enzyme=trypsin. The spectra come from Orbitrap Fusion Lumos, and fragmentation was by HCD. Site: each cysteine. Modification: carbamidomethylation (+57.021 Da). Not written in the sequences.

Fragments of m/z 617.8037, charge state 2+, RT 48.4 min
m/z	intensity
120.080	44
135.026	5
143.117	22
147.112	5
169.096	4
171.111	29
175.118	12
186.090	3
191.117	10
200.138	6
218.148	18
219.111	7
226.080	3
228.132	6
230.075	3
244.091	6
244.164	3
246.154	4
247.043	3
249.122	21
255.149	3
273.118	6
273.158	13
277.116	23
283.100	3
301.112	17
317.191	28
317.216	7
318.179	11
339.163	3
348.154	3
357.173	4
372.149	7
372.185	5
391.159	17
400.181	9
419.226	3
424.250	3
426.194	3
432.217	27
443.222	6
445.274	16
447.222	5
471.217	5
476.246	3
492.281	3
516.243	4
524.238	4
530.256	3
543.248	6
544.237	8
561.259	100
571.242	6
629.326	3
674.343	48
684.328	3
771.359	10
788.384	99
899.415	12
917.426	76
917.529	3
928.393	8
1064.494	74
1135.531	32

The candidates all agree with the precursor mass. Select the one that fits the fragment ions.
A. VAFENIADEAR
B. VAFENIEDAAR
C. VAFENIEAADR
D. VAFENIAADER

Answer: B

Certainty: secure
Peak identities: 120.080 = F immonium, 143.117 = a(2), 171.111 = b(2), 175.118 = y(1), 191.117 = internal AF-CO, 200.138 = internal NI-CO, 219.111 = internal AF, 226.080 = internal EN-H2O, 228.132 = internal NI, 244.091 = internal EN, 246.154 = y(2), 249.122 = internal FE-CO, 277.116 = internal FE, 317.191 = y(3), 318.179 = b(3), 339.163 = internal ENI-H2O, 348.154 = internal AFE, 357.173 = internal ENI, 391.159 = internal FEN, 419.226 = a(4), 432.217 = y(4), 447.222 = b(4), 524.238 = y(9)-NH3²⁺, 543.248 = b(5)-H2O, 544.237 = b(5)-NH3, 561.259 = b(5), 674.343 = b(6), 771.359 = y(7)-NH3, 788.384 = y(7), 899.415 = y(8)-H2O, 917.426 = y(8), 1064.494 = y(9), 1135.531 = y(10)